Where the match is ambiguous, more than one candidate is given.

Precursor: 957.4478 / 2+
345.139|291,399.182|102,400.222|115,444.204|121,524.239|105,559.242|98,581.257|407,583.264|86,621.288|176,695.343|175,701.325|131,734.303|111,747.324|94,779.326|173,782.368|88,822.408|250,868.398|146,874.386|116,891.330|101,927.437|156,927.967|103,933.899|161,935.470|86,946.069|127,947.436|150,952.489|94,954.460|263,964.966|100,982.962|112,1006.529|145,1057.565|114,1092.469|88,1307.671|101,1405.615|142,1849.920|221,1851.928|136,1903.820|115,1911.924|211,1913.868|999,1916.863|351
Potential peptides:
#1 TNEVDGYEALQLGFDDK, 99%
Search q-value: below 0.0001
Protein match: Large ribosomal subunit protein uL3 (rplC, A5FMY1)
Protein positions: 39-55
Precursor neutral mass: 1912.881 Da
Stretches of unproven order: T1-E3, G6-Y7, Q11-L12, F14-K17
Fragment matches:
345.139|291 "b3",399.182|102 "?",400.222|115 "?",444.204|121 "b4",524.239|105 "y4",559.242|98 "b5",581.257|407 "y5",583.264|86 "?",621.288|176 "?",695.343|175 "?",701.325|131 "?",734.303|111 "?",747.324|94 "?",779.326|173 "b7",782.368|88 "?",822.408|250 "y7",868.398|146 "?",874.386|116 "?",891.330|101 "b8-NH3",927.437|156 "?",927.967|103 "?",933.899|161 "?",935.470|86 "y8",946.069|127 "?",947.436|150 "?",952.489|94 "?",954.460|263 "?",964.966|100 "?",982.962|112 "?",1006.529|145 "y9",1057.565|114 "?",1092.469|88 "b10",1307.671|101 "?",1405.615|142 "?",1849.920|221 "?",1851.928|136 "?",1903.820|115 "?",1911.924|211 "?",1913.868|999 "?",1916.863|351 "?"

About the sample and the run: The sample was prepared from Flavobacterium johnsoniae. Experimental condition: medium: CYE medium. The protein sample was treated with trypsin for digestion. The experiment used timsTOF Pro as its mass spectrometer.